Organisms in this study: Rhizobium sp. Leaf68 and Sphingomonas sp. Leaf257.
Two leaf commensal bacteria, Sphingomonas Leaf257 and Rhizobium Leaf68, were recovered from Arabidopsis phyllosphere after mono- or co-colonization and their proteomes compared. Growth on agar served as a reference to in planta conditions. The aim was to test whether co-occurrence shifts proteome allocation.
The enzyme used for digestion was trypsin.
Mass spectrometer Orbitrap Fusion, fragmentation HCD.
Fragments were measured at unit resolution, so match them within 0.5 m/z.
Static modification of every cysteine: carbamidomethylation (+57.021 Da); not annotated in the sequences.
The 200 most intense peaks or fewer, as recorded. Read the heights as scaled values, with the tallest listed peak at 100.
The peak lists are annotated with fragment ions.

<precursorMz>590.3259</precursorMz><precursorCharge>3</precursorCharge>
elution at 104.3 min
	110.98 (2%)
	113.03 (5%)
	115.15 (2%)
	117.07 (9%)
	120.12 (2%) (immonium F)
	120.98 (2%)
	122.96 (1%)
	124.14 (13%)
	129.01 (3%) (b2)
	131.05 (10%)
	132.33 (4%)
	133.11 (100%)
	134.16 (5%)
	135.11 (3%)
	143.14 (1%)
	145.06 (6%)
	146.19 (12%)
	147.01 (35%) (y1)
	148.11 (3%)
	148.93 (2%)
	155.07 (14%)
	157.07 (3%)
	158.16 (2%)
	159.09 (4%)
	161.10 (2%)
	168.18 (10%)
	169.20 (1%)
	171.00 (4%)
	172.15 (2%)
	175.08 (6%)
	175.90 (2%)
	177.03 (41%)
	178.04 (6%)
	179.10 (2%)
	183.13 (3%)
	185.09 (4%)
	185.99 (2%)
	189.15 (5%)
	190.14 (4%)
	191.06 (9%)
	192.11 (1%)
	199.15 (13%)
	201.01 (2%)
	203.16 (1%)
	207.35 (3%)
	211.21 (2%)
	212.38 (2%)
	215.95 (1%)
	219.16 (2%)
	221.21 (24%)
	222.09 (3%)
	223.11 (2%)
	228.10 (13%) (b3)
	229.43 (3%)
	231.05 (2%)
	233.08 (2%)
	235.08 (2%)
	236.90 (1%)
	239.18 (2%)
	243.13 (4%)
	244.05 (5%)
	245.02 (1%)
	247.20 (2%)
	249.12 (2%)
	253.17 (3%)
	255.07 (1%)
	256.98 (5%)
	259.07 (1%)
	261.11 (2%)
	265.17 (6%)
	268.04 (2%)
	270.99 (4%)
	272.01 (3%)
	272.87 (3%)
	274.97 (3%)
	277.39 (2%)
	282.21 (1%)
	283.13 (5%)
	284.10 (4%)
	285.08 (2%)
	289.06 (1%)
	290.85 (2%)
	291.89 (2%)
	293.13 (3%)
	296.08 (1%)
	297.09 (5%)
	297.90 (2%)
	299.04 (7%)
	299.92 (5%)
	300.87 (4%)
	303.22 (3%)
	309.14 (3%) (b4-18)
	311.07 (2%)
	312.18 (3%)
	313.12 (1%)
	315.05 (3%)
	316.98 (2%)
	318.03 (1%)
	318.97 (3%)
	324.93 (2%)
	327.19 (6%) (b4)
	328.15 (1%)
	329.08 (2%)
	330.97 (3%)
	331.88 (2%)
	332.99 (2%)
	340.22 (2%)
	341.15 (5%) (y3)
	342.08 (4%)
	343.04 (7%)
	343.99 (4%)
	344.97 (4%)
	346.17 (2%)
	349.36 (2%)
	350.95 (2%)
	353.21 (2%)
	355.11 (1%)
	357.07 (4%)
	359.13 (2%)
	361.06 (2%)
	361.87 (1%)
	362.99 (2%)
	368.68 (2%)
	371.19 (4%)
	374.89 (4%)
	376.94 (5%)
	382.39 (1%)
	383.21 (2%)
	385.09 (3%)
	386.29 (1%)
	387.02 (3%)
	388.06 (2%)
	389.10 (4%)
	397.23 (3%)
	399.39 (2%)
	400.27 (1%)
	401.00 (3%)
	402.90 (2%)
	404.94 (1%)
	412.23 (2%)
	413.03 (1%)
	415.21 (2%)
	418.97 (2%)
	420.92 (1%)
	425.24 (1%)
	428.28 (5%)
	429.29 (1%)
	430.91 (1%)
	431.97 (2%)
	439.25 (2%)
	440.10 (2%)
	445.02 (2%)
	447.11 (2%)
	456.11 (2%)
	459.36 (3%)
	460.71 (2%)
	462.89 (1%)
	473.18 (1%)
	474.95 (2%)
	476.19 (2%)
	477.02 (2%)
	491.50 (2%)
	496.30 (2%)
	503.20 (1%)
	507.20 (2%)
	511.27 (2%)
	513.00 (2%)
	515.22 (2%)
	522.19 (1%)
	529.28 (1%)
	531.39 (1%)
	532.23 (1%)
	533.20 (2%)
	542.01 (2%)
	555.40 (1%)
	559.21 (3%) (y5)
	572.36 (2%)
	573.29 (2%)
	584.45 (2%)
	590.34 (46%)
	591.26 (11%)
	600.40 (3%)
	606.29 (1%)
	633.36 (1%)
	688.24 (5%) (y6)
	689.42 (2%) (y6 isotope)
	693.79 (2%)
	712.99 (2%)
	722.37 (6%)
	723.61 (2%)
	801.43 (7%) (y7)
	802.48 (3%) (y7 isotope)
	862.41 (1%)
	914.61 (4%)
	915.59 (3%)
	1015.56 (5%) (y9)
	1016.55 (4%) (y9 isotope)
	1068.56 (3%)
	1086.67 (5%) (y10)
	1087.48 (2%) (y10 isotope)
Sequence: GAVVGDALATLLEFAGHK
Certainty: 99%
Elemental formula: C80H129N21O24
Calculated monoisotopic mass: 1767.9519 Da
Precursor error: +2.2 ppm
Bond coverage: 10 of 17
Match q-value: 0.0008
Protein: Arginine--tRNA ligase (argS, A0A7Y7QSK8)
Position in protein: 144-161
Stretches of unproven order: G1-A2, G5-L8, T10-L11, F14-A15, G16-H17